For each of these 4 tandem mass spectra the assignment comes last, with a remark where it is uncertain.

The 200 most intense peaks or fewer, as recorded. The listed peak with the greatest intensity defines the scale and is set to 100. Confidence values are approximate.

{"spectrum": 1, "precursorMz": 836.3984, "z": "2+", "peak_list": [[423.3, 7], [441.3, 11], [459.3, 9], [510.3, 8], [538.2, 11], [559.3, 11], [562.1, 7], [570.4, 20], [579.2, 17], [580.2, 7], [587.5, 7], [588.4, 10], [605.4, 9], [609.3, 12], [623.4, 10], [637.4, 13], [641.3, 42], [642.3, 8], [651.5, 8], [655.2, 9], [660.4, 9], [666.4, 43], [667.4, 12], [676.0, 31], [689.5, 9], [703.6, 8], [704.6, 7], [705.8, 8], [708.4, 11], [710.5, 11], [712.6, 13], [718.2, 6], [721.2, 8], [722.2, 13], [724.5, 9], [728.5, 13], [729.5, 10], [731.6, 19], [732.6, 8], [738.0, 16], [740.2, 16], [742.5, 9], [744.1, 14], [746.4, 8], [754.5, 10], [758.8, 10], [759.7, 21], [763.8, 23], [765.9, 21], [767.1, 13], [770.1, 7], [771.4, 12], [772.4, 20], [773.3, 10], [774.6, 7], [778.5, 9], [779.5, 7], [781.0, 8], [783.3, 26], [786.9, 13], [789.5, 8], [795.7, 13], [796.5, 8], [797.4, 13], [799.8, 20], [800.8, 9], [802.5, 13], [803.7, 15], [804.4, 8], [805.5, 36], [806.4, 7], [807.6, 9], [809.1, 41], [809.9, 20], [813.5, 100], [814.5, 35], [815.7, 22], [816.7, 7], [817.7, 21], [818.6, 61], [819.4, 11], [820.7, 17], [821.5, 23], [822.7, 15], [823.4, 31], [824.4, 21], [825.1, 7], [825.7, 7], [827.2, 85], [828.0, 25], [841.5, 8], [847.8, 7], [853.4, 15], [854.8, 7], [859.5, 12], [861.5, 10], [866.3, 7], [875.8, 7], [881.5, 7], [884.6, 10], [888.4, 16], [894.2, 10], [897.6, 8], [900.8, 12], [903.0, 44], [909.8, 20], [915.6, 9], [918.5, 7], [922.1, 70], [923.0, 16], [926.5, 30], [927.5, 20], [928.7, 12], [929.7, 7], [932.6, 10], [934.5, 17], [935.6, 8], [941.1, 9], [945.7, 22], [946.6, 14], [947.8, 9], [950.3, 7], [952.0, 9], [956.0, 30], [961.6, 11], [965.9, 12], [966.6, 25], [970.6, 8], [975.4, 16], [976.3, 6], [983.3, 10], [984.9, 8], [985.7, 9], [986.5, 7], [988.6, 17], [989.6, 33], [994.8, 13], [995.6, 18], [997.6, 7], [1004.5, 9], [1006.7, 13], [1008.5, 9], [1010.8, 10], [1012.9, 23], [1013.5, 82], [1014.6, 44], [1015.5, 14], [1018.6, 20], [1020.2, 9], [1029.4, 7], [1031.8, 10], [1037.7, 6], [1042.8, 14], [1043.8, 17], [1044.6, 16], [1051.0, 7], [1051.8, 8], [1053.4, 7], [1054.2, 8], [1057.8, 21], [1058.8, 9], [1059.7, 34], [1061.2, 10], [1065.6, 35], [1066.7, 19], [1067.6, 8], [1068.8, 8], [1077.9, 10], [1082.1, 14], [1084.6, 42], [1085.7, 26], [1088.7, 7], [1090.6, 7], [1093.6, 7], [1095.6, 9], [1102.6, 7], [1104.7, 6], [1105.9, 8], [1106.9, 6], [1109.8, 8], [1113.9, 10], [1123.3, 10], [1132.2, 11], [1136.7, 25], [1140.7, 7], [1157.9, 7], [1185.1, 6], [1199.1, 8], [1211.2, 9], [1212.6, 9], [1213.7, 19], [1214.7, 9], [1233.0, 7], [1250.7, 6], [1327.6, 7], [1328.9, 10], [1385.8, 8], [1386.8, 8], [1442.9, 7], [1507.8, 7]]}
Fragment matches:
ion	m/z
b6	459.3
b8-H2O	641.3
b8-H2O M+1	642.3
y6	666.4
y6 M+1	667.4
b9	746.4
y7	813.5
y7 M+1	814.5
precursor-H2O(2+)	827.2
b10-H2O	841.5
b10	859.5
y8	926.5
y8 M+1	927.5
y9	1013.5
y9 M+1	1014.6
y10	1084.6
y10 M+1	1085.7
b12	1093.6
y11	1213.7
y11 M+1	1214.7
y13	1385.8
Rank 1: AGTGGDEASIFSGDLFK
How sure: likely
Alternatives: AGTGGDEASLFSGDLFK - long shot

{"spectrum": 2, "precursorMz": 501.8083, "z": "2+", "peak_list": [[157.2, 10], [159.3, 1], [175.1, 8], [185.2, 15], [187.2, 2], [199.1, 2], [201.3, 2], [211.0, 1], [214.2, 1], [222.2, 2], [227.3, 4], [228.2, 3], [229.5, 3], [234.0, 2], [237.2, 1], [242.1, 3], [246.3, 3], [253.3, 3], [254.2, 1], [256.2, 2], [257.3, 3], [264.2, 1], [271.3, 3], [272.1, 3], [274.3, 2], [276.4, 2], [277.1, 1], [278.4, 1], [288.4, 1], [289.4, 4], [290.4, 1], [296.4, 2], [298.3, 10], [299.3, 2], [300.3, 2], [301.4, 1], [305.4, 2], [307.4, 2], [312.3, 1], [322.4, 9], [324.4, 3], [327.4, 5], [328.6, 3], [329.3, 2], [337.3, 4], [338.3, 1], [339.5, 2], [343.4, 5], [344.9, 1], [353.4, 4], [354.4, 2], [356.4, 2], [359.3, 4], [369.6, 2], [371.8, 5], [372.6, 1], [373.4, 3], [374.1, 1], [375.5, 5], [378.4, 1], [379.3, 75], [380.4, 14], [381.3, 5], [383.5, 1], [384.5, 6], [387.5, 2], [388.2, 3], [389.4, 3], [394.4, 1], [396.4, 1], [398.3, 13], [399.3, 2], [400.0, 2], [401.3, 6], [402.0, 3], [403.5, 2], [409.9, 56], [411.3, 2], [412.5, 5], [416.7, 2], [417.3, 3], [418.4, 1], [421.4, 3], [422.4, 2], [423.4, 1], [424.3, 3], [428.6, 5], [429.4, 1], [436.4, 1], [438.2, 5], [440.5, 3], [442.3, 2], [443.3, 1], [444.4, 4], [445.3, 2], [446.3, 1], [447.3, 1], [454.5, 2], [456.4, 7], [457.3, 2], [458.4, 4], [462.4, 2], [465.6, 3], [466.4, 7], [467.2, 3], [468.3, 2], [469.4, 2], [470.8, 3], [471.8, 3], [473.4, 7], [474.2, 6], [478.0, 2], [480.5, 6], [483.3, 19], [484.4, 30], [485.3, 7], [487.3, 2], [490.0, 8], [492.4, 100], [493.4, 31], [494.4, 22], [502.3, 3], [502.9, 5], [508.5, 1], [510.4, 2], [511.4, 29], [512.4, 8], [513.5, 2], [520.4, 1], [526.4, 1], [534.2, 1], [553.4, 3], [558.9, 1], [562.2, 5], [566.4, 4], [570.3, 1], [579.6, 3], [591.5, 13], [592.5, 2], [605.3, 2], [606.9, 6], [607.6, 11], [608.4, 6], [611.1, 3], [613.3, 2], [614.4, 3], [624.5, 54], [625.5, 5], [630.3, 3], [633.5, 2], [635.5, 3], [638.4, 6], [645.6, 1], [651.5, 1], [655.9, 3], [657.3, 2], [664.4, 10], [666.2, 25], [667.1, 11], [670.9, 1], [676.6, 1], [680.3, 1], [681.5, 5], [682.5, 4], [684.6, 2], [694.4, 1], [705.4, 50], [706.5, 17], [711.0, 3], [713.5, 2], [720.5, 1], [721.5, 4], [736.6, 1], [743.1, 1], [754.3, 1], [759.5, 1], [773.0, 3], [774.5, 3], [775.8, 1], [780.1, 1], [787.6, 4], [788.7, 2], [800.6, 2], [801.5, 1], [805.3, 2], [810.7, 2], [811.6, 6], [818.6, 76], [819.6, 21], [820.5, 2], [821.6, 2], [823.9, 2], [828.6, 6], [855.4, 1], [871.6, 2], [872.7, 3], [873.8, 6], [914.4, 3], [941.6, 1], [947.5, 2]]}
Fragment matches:
ion	m/z
y1-H2O	157.2
y1	175.1
a3	257.3
y2	322.4
y3	379.3
y3 M+1	380.4
b4	398.3
b4 M+1	399.3
y4	492.4
b5	511.4
b5 M+1	512.4
b6-NH3	607.6
b6	624.5
b6 M+1	625.5
b7-NH3	664.4
b7	681.5
b8-NH3	811.6
b8	828.6
Rank 1: INGILLGFR
How sure: very likely

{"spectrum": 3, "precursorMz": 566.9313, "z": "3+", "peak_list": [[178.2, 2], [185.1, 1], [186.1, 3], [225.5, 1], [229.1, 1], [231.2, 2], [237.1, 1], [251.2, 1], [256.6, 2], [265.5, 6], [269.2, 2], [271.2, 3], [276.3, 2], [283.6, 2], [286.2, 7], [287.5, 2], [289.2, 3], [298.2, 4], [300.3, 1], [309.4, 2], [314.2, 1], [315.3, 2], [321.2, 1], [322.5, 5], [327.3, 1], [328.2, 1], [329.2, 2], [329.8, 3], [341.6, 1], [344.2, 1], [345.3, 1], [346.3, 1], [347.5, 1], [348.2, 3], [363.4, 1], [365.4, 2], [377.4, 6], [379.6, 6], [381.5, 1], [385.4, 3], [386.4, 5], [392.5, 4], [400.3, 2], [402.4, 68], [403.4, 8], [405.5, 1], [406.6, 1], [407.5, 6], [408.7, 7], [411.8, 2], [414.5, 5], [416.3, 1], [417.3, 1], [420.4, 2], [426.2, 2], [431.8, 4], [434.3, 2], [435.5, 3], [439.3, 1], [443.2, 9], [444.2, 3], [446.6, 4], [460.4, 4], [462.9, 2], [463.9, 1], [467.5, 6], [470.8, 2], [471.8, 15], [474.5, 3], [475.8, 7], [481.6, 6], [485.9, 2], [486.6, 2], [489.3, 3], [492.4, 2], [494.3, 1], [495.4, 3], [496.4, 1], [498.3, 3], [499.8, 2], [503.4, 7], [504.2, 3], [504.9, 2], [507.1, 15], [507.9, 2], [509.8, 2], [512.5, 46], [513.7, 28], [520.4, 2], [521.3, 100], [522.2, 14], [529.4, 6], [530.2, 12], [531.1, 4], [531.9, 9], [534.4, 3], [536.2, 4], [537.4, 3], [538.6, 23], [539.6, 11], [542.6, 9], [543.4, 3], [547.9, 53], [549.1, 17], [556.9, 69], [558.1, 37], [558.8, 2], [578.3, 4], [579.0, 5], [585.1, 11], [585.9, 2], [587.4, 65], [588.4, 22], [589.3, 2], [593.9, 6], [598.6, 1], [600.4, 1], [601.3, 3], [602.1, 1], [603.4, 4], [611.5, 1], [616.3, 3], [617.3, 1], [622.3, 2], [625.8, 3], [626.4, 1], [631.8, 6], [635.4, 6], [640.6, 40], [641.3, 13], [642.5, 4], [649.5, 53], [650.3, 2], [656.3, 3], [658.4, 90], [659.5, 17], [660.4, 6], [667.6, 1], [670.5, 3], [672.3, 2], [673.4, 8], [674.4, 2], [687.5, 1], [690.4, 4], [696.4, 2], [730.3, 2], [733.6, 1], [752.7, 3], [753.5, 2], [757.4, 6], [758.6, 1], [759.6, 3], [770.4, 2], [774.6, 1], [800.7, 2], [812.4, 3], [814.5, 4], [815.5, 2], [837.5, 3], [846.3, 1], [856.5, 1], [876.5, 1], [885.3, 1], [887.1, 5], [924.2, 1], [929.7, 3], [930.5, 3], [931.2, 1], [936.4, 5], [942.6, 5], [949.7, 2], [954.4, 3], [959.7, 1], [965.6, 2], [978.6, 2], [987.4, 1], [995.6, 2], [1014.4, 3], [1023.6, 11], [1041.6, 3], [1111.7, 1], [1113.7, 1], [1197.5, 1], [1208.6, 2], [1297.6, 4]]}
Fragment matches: no assignments
Rank 1: no reliable match

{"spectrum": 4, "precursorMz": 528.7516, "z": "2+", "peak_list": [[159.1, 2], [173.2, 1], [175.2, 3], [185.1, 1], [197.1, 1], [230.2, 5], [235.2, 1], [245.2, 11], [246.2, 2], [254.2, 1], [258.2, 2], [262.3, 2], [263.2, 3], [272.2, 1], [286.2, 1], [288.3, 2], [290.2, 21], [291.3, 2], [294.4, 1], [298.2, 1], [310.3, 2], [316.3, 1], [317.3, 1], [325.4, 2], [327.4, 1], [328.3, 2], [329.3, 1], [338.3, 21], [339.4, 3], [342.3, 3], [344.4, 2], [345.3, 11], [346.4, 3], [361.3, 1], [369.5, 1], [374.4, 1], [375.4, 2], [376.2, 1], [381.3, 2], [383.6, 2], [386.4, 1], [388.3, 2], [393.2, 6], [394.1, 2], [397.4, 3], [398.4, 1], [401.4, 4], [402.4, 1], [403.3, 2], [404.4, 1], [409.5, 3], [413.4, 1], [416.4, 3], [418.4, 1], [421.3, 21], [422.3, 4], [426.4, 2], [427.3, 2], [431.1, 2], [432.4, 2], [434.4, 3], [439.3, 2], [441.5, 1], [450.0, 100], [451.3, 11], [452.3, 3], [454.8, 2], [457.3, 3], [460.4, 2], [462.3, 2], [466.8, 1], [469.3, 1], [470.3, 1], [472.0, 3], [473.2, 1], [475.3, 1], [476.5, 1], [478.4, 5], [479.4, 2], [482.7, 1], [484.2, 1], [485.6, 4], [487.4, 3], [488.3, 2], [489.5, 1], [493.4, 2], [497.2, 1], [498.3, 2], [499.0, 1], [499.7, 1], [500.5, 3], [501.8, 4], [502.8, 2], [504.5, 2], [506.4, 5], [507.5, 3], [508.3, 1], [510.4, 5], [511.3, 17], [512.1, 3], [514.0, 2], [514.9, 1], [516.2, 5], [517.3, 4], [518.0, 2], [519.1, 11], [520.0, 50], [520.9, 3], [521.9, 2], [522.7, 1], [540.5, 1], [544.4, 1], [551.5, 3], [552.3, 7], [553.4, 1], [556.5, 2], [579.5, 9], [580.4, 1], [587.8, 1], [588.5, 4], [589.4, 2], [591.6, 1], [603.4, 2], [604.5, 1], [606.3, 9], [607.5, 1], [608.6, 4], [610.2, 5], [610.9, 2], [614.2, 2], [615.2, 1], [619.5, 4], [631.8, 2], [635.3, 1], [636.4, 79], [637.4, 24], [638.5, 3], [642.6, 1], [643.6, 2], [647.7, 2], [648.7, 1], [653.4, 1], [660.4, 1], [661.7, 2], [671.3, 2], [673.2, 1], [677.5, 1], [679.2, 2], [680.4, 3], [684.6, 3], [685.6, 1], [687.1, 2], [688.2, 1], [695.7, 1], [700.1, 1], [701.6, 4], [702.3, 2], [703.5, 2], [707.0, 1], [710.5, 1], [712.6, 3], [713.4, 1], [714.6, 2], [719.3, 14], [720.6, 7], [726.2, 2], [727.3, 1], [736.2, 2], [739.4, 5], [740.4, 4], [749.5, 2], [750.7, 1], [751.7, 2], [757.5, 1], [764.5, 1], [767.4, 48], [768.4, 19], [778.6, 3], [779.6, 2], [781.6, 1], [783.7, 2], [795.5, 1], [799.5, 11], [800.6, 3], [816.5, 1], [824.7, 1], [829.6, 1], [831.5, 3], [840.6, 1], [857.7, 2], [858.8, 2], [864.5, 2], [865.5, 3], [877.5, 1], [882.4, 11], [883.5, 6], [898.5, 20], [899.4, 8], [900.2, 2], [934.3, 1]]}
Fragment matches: no assignments
Rank 1: not identified

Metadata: The protease used was trypsin. Low-resolution MS/MS; allow 0.5 m/z on fragment masses.